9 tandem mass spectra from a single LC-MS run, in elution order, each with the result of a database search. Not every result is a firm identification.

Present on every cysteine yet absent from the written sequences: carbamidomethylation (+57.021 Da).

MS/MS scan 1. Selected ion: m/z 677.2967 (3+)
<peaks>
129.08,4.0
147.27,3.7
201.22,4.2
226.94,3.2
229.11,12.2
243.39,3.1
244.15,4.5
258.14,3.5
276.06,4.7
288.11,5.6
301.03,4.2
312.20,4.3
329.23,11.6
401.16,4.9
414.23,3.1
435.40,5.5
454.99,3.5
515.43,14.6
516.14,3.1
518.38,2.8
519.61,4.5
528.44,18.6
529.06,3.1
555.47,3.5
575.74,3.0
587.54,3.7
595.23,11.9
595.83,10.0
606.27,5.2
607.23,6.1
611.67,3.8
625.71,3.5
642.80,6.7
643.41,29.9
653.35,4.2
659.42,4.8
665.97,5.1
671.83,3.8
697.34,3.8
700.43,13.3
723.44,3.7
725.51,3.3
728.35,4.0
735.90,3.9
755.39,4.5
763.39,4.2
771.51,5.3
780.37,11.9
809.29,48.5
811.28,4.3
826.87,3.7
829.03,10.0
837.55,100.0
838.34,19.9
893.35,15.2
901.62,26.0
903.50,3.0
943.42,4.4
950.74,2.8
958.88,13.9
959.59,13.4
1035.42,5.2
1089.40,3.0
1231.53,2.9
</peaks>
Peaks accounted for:
* 329.23 = y_3 +PGR
* 515.43 = y_5 +GE
* 643.41 = y_7 +GA
* 528.44 = y_10^2 +RQQ
* 642.80 = y_12^2 +ND
* 700.43 = y_13^2 +D
* 780.37 = y_14^2 +C
* 809.29 = y_15^2 +G
* 837.55 = y_16^2 +G
* 901.62 = y_17^2 +Q
* 958.88 = y_18^2 +D
* 229.11 = b_2 +LD
* 414.23 = b_4 +QG
* 728.35 = b_7-H2O
* 201.22 = a_2
Match: LDQGGCDNDRQQGAGEPGR
How sure: 0.99
Theoretical neutral mass: 2028.8668 Da

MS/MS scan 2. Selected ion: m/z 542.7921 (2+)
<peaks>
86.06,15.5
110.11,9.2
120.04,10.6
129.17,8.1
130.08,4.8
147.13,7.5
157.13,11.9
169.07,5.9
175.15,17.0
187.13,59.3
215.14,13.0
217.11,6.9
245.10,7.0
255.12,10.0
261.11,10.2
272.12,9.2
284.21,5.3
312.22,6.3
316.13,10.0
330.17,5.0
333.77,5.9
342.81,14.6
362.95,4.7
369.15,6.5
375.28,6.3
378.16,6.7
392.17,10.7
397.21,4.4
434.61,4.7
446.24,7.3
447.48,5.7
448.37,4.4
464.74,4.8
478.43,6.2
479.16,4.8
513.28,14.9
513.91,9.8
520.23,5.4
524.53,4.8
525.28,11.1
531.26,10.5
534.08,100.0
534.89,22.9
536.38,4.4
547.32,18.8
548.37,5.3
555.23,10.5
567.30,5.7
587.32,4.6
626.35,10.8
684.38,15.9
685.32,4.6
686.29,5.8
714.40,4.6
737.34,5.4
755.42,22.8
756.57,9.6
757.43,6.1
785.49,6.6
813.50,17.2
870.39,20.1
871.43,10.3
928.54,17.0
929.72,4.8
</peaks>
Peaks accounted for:
* 175.15 = y_1 +R
* 375.28 = y_3 +SL
* 446.24 = y_4 +A
* 547.32 = y_5 +T
* 684.38 = y_6 +H
* 342.81 = y_6^2
* 755.42 = y_7 +A
* 478.43 = y_9^2 +SL
* 217.11 = b_2 +ES
* 330.17 = b_3 +L
* 157.13 = y_1-H2O
* 737.34 = y_7-H2O
* 312.22 = b_3-H2O
* 520.23 = b_5-H2O
* 534.08 = prec-H2O^2
* 86.06 = imm. L/I
* 110.11 = imm. H
* 548.37 = y_5 iso1
* 685.32 = y_6 iso1
* 756.57 = y_7 iso1
Match: ESLAHTASLR
How sure: 0.99
Theoretical neutral mass: 1083.5673 Da

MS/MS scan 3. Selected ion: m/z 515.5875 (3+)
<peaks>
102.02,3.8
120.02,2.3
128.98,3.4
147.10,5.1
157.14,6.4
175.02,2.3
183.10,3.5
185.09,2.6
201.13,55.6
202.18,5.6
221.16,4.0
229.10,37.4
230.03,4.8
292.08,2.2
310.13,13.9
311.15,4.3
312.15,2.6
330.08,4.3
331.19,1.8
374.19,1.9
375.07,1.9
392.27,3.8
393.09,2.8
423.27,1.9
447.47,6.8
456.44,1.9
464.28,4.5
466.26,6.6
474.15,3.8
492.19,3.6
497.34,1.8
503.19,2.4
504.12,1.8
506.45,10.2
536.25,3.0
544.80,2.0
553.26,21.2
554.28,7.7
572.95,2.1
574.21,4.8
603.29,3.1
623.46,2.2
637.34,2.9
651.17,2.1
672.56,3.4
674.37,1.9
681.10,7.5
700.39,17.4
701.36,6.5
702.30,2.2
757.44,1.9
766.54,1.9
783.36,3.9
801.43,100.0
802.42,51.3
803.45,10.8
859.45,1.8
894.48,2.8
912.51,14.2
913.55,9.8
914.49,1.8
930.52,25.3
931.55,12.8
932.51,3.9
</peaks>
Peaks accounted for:
* 175.02 = y_1 +R
* 536.25 = y_4 +LTF
* 572.95 = y_9^2
* 623.46 = y_10^2 +T
* 681.10 = y_11^2 +D
* 185.09 = b_2 +AI
* 201.13 = b_4^2 +DT
* 894.48 = b_8
* 120.02 = imm. F
Match: AIDTHNQNDLTFR
How sure: 0.90
Theoretical neutral mass: 1543.7379 Da

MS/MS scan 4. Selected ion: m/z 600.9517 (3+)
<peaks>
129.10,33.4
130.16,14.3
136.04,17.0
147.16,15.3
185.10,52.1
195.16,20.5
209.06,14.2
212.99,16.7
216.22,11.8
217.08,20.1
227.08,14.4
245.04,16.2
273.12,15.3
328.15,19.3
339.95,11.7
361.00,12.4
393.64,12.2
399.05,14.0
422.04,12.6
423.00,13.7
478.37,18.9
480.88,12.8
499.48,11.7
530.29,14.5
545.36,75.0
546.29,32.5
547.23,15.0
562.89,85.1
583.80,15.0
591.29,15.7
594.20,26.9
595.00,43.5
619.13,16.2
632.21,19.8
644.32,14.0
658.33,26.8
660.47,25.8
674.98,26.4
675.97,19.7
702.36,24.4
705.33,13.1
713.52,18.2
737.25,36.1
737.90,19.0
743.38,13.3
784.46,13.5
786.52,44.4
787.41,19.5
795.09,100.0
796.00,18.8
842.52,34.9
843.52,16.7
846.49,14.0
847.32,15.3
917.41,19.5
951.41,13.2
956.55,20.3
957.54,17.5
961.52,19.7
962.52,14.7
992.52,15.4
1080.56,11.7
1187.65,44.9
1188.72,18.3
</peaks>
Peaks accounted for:
* 147.16 = y_1 +K
* 917.41 = y_10
* 185.10 = b_2 +IA
* 784.46 = b_16^2
* 129.10 = y_1-H2O
* 217.08 = y_2-NH3
* 658.33 = y_7-H2O
Match: IAEDPSRDGPSPNSGSSK
How sure: 0.65
Could also be: DENKLSSANGHEERSK 0.05
More than one peptide fits the precursor and some of the fragments.

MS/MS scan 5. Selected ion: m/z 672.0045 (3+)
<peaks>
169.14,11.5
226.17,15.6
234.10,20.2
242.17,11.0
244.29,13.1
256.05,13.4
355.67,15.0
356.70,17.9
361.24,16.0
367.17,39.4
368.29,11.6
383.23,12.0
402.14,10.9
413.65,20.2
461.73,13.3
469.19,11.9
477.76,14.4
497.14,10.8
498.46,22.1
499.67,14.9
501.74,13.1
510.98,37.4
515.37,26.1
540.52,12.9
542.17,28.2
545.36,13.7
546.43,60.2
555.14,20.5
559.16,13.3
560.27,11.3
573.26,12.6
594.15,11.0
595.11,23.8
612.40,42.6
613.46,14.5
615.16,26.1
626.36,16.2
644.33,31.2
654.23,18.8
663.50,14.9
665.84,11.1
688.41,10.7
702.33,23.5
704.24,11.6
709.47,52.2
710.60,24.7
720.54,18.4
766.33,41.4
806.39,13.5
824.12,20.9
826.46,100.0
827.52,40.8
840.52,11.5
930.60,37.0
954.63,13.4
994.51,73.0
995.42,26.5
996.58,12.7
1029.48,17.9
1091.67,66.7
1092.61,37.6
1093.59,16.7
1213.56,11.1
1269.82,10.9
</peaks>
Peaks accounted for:
* 234.10 = y_2 +SK
* 515.37 = y_5 +PPS
* 612.40 = y_6 +P
* 709.47 = y_7 +P
* 994.51 = y_10 +PMG
* 1091.67 = y_11 +P
* 546.43 = y_11^2
* 595.11 = y_12^2 +P
* 826.46 = b_9
* 510.98 = b_11^2 +PP
* 169.14 = a_2
* 644.33 = b_14-H2O^2 or a_7
* 766.33 = y_8 or y_16^2
* 613.46 = y_6 iso1
* 710.60 = y_7 iso1
* 827.52 = b_9 iso1
* 995.42 = y_10 iso1
* 1092.61 = y_11 iso1
Match: VPASETSPGPPPMGPPPPSSK
How sure: 0.90
Theoretical neutral mass: 2012.9877 Da

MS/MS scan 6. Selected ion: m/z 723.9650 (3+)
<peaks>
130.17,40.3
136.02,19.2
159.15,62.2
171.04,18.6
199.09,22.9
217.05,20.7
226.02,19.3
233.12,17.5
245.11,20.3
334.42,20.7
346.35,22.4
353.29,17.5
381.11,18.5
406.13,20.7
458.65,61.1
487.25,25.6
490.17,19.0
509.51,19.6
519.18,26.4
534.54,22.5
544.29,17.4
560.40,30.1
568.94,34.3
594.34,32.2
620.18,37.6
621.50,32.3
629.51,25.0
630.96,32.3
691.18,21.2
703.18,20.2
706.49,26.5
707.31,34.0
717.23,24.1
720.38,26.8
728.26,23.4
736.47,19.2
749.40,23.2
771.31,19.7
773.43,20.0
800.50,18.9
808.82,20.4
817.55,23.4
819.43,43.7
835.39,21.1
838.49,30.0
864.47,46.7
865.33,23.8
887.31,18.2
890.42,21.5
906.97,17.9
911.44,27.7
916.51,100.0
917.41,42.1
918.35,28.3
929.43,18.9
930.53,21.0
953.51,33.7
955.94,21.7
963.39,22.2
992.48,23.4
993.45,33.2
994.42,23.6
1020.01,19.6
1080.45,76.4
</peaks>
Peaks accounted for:
* 406.13 = y_3 +CAR
* 519.18 = y_4 +L
* 620.18 = y_5 +T
* 749.40 = y_6 +E
* 864.47 = y_7 +D
* 993.45 = y_8 +E
* 1080.45 = y_9 +S
* 955.94 = y_15^2
* 1020.01 = y_16^2 +Q
* 560.40 = b_4
* 720.38 = b_5 +C
* 887.31 = b_7-NH3
* 817.55 = b_13-H2O^2 or b_6
* 159.15 = imm. W
* 865.33 = y_7 iso1
* 994.42 = y_8 iso1
Match: MQNWCPSWSEDETLCAR
How sure: 0.99
Theoretical neutral mass: 2168.8714 Da

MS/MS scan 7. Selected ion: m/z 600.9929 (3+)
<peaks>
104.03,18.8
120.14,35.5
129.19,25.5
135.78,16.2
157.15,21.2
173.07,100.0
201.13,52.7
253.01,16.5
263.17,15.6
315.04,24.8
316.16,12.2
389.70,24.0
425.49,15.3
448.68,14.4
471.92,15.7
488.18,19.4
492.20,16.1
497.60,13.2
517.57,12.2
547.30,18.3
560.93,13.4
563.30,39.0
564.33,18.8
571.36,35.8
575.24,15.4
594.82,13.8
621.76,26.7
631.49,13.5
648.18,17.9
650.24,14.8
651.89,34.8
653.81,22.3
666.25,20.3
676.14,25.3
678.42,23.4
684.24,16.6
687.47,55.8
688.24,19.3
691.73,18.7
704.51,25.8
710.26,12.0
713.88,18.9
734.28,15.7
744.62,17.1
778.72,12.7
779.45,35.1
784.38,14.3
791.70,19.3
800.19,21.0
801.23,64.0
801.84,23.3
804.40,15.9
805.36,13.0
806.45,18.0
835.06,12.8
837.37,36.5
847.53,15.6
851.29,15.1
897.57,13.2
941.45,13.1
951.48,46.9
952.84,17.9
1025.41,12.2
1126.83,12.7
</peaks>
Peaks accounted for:
* 563.30 = y_5
* 804.40 = y_7 +QL
* 951.48 = y_8 +F
* 651.89 = y_11^2 +VDH
* 687.47 = y_12^2 +A
* 801.23 = y_14^2 +NI
* 201.13 = b_2 +SL
* 315.04 = b_3 +N
* 713.88 = b_13^2
* 173.07 = a_2
* 120.14 = imm. F
* 564.33 = y_5 iso1
Match: SLNIAVDHFQLSTSLR
How sure: 0.99
Theoretical neutral mass: 1799.9530 Da

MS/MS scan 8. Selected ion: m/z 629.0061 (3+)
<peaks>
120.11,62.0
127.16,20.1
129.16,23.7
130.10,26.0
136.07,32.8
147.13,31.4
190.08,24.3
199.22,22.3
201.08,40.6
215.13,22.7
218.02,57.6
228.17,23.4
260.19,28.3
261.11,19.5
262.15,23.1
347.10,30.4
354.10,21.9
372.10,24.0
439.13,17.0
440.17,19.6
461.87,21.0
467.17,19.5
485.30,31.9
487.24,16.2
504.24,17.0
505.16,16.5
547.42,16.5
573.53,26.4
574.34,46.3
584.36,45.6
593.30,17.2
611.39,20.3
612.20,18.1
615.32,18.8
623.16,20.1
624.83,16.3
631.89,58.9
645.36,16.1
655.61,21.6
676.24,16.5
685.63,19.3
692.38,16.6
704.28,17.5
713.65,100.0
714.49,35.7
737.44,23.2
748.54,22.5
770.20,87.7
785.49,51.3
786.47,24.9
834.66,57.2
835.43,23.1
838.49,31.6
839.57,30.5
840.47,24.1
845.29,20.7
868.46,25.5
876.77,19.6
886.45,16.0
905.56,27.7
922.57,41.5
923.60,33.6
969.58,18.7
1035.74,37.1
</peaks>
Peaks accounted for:
* 147.13 = y_1 +K
* 260.19 = y_2 +L
* 487.24 = y_4 +QV
* 615.32 = y_5 +Q
* 785.49 = y_7 +GI
* 922.57 = y_8 +H
* 461.87 = y_8^2
* 1035.74 = y_9 +L
* 631.89 = y_11^2 +VQ
* 713.65 = y_12^2 +Y
* 770.20 = y_13^2 +L
* 834.66 = y_14^2 +E
* 218.02 = b_2 +GC
* 347.10 = b_3 +E
* 130.10 = y_1-NH3
* 704.28 = b_6-H2O
* 190.08 = a_2
* 905.56 = y_8-NH3 or y_15-H2O^2
* 136.07 = imm. Y
* 786.47 = y_7 iso1
Match: GCELYVQLHGIQQVLK
How sure: 0.99
Theoretical neutral mass: 1883.9928 Da

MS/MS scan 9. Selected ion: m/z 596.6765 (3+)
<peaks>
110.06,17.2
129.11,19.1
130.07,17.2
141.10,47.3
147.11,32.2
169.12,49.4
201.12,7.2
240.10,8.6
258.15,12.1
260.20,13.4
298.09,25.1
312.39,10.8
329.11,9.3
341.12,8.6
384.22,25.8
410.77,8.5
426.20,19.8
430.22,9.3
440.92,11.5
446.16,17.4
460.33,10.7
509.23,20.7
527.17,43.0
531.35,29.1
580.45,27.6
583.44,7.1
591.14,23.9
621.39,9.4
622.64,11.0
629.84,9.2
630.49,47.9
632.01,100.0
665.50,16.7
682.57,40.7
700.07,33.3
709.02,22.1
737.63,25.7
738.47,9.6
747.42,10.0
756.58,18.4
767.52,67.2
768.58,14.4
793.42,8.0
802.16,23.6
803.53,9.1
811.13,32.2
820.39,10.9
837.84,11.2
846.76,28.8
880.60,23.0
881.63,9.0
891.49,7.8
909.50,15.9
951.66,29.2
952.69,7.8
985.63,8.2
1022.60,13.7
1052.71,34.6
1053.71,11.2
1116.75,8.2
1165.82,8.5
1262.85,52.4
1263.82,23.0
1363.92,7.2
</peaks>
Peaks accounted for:
* 147.11 = y_1 +K
* 260.20 = y_2 +I
* 630.49 = y_5 +KLE
* 767.52 = y_6 +H
* 384.22 = y_6^2
* 737.63 = y_13^2
* 802.16 = y_14^2 +E
* 793.42 = b_8
* 700.07 = b_13^2
* 129.11 = y_1-H2O
* 110.06 = imm. H
* 768.58 = y_6 iso1
Match: ALEHSALAINHKLEIK picked at isotope +1
How sure: 0.75

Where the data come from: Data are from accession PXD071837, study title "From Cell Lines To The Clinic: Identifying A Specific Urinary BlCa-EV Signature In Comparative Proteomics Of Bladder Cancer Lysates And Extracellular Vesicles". Sample: Homo sapiens. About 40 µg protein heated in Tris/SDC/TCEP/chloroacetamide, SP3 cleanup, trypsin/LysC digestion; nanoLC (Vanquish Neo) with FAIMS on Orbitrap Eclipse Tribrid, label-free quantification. The peptides come from proteins digested with trypsin. Recorded with HCD fragmentation (instrument: Orbitrap Eclipse). Expect fragment mass errors of up to 0.5 m/z.